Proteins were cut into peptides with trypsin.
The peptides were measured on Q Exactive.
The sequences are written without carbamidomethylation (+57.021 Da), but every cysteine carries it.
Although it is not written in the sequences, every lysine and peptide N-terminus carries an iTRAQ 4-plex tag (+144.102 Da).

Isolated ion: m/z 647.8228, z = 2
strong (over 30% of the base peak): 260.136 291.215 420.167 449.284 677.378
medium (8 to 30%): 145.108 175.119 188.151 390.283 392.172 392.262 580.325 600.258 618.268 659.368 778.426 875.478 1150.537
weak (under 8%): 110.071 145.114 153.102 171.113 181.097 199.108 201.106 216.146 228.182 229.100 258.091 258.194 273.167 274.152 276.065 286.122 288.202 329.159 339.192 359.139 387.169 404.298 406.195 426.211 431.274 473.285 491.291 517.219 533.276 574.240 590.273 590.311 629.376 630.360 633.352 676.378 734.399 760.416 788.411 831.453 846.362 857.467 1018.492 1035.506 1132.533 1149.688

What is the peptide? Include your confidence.
DCPTPMGTK
Probability: 99%

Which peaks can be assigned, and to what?
677.378,y(5)
291.215,y(1)
449.284,y(3)
260.136,b(1)
420.167,b(2)
392.172,a(2)
875.478,y(7)
580.325,y(4)
392.262,y(2)
145.108,cleaved tag
618.268,b(4)
778.426,y(6)
600.258,b(4)-H2O
659.368,y(5)-H2O
1035.506,y(8)
359.139,int. CPT
431.274,y(3)-H2O
590.273,a(4)
171.113,int. PT-CO
199.108,int. PT
517.219,b(3)
201.106,int. PM-CO
339.192,y(5)++
229.100,int. PM
857.467,y(7)-H2O
760.416,y(6)-H2O
286.122,int. PMG
258.091,int. CP
181.097,int. PT-H2O
387.169,int. TPMG
846.362,b(6)

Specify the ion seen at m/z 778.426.
m/z 778.426 is due to y(6), that is, the last 6 residues (TPMGTK), charge 1+.

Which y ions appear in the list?
y1, y2, y3, y4, y5, y6, y7 and y8.

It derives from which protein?
Prostaglandin G/H synthase 1 (Ptgs1, P22437), residues 160 to 168.